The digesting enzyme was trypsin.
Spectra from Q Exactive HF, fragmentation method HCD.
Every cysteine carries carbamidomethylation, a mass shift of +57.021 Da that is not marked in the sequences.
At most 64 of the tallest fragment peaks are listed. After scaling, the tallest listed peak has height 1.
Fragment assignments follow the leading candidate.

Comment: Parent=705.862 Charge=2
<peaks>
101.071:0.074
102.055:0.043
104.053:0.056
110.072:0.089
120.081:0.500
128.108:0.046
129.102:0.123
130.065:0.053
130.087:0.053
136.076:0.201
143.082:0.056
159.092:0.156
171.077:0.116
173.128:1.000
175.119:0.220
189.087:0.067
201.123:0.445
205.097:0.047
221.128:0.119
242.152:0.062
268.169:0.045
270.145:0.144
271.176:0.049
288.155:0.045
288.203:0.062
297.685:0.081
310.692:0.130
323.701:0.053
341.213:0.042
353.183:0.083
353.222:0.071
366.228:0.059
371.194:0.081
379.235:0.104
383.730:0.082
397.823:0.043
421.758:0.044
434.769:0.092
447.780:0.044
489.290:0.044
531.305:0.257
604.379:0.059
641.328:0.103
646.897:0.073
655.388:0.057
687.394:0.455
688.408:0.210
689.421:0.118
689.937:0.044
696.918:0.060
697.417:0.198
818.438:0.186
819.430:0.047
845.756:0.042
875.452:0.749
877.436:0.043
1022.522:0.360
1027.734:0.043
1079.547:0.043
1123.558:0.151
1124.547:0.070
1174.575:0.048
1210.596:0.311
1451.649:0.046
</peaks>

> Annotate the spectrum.
104.053	imm(M)
120.081	imm(F)
159.092	imm(W)
171.077	internal ST-H2O
173.128	a2
175.119	y1
189.087	internal ST
201.123	b2
205.097	internal FG
270.145	b3-H2O
271.176	y2-NH3
288.155	b3
288.203	y2
371.194	b4-H2O
531.305	y4
687.394	y6
818.438	y7
875.452	y8
1022.522	y9
1123.558	y10
1210.596	y11

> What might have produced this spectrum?
SLSTFGMGVGWIR
Estimated confidence: 0.99

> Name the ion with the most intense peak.
Ion a2 is the peak at m/z 173.128: the first 2 residues (SL), charge 1+, minus CO.